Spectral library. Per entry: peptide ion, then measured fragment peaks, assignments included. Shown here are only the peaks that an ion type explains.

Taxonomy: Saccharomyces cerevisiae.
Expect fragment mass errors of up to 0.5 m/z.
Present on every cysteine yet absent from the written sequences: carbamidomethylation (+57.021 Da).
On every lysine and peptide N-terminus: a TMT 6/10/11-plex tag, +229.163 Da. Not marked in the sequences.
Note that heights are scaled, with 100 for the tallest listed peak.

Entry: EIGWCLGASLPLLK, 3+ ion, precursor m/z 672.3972
350.39	25	y4 2+
376.27	24	y1
377.32	4	y1 iso1
489.37	12	y2
490.41	2	y2 iso1
494.94	4	b6 2+
523.54	14	b7 2+
559.10	31	b8 2+
593.62	44	b9-H2O 2+
602.67	23	b9 2+
659.16	23	b10 2+
699.47	100	y4
700.47	45	y4 iso1
820.94	31	b13 2+
1185.50	4	b9-H2O
1316.62	7	b10
Posterior probability: 0.99

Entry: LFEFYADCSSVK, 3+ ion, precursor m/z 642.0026
376.16	56	y1
377.08	6	y1 iso1
462.64	2	y6 2+
475.25	11	y2
476.34	1	y2 iso1
500.84	5	b6 2+
558.16	7	b7 2+
562.25	6	y3
563.29	2	y3 iso1
649.38	3	y4
716.36	18	b10-H2O 2+
766.03	100	b11-H2O 2+
774.99	28	b11 2+
929.41	3	b5
930.51	1	b5 iso1
1115.46	2	b7
Posterior probability: 0.99